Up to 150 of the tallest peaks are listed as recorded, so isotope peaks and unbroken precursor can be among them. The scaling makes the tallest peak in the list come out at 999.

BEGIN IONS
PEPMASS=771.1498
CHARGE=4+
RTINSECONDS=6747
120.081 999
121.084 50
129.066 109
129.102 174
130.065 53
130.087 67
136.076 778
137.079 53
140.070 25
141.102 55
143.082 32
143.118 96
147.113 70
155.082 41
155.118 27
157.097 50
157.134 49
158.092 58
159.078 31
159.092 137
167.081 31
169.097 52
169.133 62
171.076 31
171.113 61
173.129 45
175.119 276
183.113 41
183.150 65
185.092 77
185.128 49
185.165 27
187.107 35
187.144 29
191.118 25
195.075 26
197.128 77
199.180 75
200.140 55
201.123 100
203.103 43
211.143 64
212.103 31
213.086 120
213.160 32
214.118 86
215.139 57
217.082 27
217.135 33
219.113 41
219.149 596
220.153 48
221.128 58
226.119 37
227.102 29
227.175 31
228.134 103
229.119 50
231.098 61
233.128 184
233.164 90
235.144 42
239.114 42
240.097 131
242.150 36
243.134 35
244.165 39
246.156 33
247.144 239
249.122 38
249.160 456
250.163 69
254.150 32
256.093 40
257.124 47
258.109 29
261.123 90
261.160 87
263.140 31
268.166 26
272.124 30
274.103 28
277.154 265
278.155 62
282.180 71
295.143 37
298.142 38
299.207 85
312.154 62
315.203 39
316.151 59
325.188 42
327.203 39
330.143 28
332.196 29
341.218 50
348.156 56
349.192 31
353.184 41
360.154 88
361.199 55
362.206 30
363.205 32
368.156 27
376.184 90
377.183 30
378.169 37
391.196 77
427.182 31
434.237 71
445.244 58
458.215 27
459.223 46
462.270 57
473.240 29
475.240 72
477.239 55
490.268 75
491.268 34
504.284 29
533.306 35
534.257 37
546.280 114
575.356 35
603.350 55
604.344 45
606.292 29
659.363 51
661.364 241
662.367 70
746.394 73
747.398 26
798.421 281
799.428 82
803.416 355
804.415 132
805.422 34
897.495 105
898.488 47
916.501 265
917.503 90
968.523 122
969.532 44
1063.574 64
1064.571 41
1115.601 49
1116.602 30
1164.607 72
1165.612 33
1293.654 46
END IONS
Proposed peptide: IYVGGLPYSTTEQQLSDLFAVHGAVTSAR at M+1
Estimated confidence: 90%
Other candidates: none close
Modifications: none
Monoisotopic mass: 3079.5615 Da
Share of listed intensity explained: 42%
Bond coverage: 13 of 28
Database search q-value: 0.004
From protein: RNA-binding protein RbpA (rbpA, A0ABM8REB3)
Protein positions: 5-33
Interpreted peaks: imm. F 120.081, imm. Y 136.076, a2 249.160, y8 798.421, y1 175.119, b2 277.154, y7 661.364, y10 968.523, y9 897.495, int. GGL 228.134, int. DLF 376.184, int. VGG 214.118, y8 iso1 799.428, y8-17^2 391.196, b5 490.268, y4 434.237, y7 iso1 662.367, a2 iso1 250.163, b2 iso1 278.155, int. LSD 316.151, y1-17 158.092, a5 462.270, int. PYS 348.156, b6 603.350, imm. Y iso1 137.079, imm. F iso1 121.084, y11 1115.601, y6 604.344, y10 iso1 969.532, int. GGLP 325.188, int. VGGL 327.203, int. LSD-18 298.142, a6 575.356, y5 533.306, b5 iso1 491.268, y2 246.156, int. YVGG 377.183, y11 iso1 1116.602, int. LFA 332.196, int. PYS-18 330.143, int. GLP 268.166

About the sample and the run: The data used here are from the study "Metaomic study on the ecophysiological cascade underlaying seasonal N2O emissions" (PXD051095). Peptides were produced with trypsin as the protease. Fragment spectra were generated by HCD and measured on Q Exactive Plus.